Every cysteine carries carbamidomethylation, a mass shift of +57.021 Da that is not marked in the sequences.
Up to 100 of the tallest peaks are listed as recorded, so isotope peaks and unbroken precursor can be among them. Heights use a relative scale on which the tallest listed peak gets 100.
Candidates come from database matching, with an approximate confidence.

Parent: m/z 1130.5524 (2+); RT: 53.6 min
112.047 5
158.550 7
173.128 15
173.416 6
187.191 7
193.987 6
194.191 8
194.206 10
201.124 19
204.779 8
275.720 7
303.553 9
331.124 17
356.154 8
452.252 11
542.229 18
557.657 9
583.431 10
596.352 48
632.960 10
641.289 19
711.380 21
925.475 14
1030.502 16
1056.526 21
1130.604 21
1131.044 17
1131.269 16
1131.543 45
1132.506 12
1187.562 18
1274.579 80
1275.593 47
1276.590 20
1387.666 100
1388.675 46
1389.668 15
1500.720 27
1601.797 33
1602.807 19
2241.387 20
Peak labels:
- 173.128: a2
- 201.124: b2
- 331.124: internal-TND
- 596.352: y5
- 641.289: b7-H2O
- 711.380: y6
- 925.475: y8
- 1030.502: y19++
- 1056.526: y9
- 1187.562: y10
- 1274.579: y11
- 1275.593: y11 isotope
- 1276.590: y11 2nd isotope
- 1387.666: y12
- 1388.675: y12 isotope
- 1389.668: y12 2nd isotope
- 1601.797: y14
- 1602.807: y14 isotope
Peptide call: TVTNDGATILSMMDVDHQIAK [90%]
Mods: none
Molecular formula: C94H158N26O34S2
Precursor error: +1.2 ppm
Intensity explained: 66%
Bonds covered: 9 of 20
From protein: T-complex protein 1 subunit epsilon (CCT5, P48643)
Position in protein: 69-89

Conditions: Sample origin: Homo sapiens. Which fragmentation method? HCD.